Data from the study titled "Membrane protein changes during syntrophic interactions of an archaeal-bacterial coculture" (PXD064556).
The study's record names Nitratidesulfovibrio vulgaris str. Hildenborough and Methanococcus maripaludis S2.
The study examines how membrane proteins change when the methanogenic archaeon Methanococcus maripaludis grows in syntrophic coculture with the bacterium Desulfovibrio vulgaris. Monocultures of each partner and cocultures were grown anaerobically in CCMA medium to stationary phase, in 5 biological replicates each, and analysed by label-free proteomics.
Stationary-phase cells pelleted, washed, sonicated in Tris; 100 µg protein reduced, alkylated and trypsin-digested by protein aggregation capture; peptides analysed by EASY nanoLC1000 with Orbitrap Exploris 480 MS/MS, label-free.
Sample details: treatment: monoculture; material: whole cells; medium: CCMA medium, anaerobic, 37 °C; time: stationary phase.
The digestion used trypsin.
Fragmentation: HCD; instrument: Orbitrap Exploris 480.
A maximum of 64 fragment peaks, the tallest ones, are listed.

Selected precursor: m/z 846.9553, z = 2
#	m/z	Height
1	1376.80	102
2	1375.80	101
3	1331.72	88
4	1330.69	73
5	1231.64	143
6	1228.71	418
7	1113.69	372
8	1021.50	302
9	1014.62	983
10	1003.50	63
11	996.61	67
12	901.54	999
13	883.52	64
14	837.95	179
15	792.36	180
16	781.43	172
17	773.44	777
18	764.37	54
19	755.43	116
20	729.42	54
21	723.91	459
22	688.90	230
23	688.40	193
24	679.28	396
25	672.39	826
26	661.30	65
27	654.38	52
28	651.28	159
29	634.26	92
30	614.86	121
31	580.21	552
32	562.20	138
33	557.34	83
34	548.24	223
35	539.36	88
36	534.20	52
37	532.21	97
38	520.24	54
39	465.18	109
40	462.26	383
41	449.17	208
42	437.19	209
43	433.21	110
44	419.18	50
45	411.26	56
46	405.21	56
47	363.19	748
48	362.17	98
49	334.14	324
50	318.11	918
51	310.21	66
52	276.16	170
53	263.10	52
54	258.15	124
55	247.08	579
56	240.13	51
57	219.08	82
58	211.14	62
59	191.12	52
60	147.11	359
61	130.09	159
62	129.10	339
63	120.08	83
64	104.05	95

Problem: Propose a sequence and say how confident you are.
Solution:
  MDAFDVIKTPIVSEK - near certain

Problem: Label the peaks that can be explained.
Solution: 147.11 is y1 | 276.16 is y2 | 363.19 is y3 | 462.26 is y4 | 672.39 is y6 | 773.44 is y7 | 901.54 is y8 | 1014.62 is y9 | 1113.69 is y10 | 1228.71 is y11 | 614.86 is y11^2+ | 1375.80 is y12 | 688.40 is y12^2+ | 723.91 is y13^2+ | 781.43 is y14^2+ | 247.08 is b2 | 318.11 is b3 | 465.18 is b4 | 580.21 is b5 | 679.28 is b6 | 792.36 is b7 | 1021.50 is b9 | 1231.64 is b11 | 129.10 is y1-H2O | 130.09 is y1-NH3 | 258.15 is y2-H2O | 654.38 is y6-H2O | 755.43 is y7-H2O | 883.52 is y8-H2O | 996.61 is y9-H2O | 562.20 is b5-H2O | 1003.50 is b9-H2O | 219.08 is a2 | 437.19 is a4 | 651.28 is a6 | 764.37 is a7 | 837.95 is p-H2O^2+ | 211.14 is internal PI | 263.10 is internal FD | 310.21 is internal PIV | 334.14 is internal DAF | 362.17 is internal FDV | 411.26 is internal TPIV | 433.21 is internal AFDV | 449.17 is internal DAFD | 104.05 is immonium M | 120.08 is immonium F | 688.90 is y12^2+ M+1 | 1376.80 is y12 M+1

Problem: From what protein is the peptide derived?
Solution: Large ribosomal subunit protein uL23 (rpl23, Q6LX09, Methanococcus maripaludis), residues 1 to 15.